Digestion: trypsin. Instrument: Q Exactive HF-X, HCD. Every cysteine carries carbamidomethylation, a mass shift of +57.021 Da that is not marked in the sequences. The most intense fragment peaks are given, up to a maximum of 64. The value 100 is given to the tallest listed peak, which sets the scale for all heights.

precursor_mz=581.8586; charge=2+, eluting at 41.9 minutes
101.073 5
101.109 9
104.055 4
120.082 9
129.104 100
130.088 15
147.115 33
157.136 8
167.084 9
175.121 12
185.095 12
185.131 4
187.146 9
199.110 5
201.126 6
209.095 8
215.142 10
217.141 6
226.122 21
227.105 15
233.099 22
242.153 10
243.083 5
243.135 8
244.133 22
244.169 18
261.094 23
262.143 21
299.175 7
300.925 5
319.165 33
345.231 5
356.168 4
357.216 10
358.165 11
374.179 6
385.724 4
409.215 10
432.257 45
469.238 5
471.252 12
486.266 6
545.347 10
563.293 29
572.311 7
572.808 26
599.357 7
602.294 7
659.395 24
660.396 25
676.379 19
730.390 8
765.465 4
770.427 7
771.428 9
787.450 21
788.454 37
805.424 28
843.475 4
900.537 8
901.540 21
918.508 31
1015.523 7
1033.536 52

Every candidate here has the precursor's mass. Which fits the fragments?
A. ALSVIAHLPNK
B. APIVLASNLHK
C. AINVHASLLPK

C = AINVHASLLPK.

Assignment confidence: 0.99
Explained peaks:
imm K 101.11
y1-H2O 129.10
y1-NH3 130.09
y1 147.12
a2 157.14
b2 185.13
y2 244.17
b3 299.18
y7 765.47
b8-H2O 788.45
b9-H2O 901.54
Probable second peptide in the scan: EMIQNISAVR, charge 2, m/z 580.82; its peaks: y1 175.12, b2 261.09, y3 345.23, b3 374.18, y5 545.35, y6 659.40, y7 787.45, y8 900.54